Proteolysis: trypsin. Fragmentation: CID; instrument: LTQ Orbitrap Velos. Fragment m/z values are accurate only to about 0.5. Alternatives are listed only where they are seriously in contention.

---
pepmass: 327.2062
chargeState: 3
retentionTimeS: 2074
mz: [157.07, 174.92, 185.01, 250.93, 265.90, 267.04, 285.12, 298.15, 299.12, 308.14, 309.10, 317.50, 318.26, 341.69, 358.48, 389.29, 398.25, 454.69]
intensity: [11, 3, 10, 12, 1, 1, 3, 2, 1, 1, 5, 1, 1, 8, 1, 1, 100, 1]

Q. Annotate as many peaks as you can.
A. a2 or y1-H2O at 157.07; y1 at 174.92; b2 at 185.01; y5++ at 285.12; b6-H2O++ at 309.10; y6++ at 341.69; y7++ at 398.25

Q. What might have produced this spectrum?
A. AILLSHLGR
Estimated confidence: very high
Alternatives: -

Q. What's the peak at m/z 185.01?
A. That's b2 at m/z 185.01, in other words the first 2 residues (AI), charge 1+.

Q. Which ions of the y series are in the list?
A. y1, y5, y6 and y7.